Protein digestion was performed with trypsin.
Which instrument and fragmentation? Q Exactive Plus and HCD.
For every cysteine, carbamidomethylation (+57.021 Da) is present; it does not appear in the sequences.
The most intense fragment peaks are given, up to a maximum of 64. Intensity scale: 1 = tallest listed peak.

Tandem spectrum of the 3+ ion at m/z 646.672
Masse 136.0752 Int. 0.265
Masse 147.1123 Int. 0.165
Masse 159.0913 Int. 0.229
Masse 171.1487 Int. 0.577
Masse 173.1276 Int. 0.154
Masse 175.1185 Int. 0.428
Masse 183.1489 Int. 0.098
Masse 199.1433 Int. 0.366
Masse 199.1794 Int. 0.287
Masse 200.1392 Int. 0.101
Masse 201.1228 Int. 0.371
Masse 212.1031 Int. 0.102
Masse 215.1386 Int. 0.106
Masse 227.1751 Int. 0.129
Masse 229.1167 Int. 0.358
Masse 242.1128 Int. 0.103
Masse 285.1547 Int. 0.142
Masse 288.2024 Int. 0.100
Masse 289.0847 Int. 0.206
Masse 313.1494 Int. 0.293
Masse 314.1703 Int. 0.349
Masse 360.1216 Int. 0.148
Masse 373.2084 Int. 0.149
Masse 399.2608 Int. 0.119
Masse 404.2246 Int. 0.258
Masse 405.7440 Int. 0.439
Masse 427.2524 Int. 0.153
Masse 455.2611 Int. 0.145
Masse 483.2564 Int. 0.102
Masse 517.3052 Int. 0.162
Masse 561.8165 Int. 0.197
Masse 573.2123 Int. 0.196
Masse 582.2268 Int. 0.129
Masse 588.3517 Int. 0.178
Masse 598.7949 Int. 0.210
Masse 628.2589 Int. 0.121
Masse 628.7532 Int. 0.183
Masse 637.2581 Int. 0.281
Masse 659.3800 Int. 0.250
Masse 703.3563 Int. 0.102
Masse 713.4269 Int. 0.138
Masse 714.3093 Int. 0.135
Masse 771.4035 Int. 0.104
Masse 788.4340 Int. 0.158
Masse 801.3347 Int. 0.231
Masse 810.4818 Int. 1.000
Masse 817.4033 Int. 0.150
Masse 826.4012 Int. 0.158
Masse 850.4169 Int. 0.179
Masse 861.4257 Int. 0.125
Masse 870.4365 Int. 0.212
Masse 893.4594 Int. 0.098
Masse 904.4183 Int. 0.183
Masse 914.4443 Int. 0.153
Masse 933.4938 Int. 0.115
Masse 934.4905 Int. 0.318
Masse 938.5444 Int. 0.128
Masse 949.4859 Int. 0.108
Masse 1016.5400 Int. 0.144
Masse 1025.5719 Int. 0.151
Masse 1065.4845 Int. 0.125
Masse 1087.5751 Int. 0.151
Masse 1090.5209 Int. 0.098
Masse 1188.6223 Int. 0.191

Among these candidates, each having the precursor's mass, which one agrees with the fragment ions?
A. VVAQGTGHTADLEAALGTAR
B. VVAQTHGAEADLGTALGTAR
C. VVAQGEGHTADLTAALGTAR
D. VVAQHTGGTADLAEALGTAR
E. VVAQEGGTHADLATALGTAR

VVAQGTGHTADLEAALGTAR, candidate A.

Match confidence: 99%
Peak annotations: 175.1185: y1+, 404.2246: y4+, 517.3052: y5+, 588.3517: y6+, 659.3800: y7+, 788.4340: y8+, 1016.5400: y10+, 1087.5751: y11+, 1188.6223: y12+, 870.4365: y18++, 199.1433: b2+, 455.2611: b5+, 771.4035: y8-NH3+, 826.4012: y17-NH3++, 861.4257: y18-H2O++, 171.1487: a2+, 314.1703: int. LEA